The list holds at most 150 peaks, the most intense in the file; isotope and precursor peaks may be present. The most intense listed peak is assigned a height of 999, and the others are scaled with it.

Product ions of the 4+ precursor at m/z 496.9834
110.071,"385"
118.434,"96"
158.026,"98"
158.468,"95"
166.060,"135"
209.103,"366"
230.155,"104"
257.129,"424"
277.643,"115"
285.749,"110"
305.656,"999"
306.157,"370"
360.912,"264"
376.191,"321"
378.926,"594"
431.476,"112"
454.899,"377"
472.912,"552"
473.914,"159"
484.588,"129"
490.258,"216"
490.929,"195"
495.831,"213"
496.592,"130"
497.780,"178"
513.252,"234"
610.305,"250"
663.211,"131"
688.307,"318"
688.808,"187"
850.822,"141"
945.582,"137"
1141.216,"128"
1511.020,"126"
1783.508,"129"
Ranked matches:
1) AHHK[GG]FSETHADPHNSR (0.90)
Modified residues: a diglycine remnant of ubiquitin on K4
Elemental formula: C83H121N31O27
Precursor mass error: -0.2 ppm
Intensity explained: 45%
Observed mass: 1983.904 Da
Order not fixed by the main ion series: A1-H2, H3-D11, N14-R16
Explained peaks: 305.656 is y5^2, 257.129 is y4^2, 110.071 is immonium H, 306.157 is y5^2+i, 209.103 is b2, 376.191 is y3, 688.307 is b11^2, 610.305 is y5, 513.252 is y4, 688.808 is b11^2+i

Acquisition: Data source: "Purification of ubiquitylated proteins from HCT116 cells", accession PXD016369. The biological material was derived from Homo sapiens. Urea lysis with bortezomib; ubiquitylated proteins captured with biotinylated TR-TUBE and streptavidin beads, trypsin digestion, K-ε-GG antibody enrichment of di-Gly peptides, SDB/GC desalting; label-free LC-MS/MS on Q Exactive. Conditions of this sample: strain: HCT116; material: cells; health: colon carcinoma; treatment: untreated; dose: 0 M; time: 0 min; extract: di-Gly peptide enrichment of TUBE-captured ubiquitylated proteins. The digesting enzyme was trypsin. Source instrument: Q Exactive.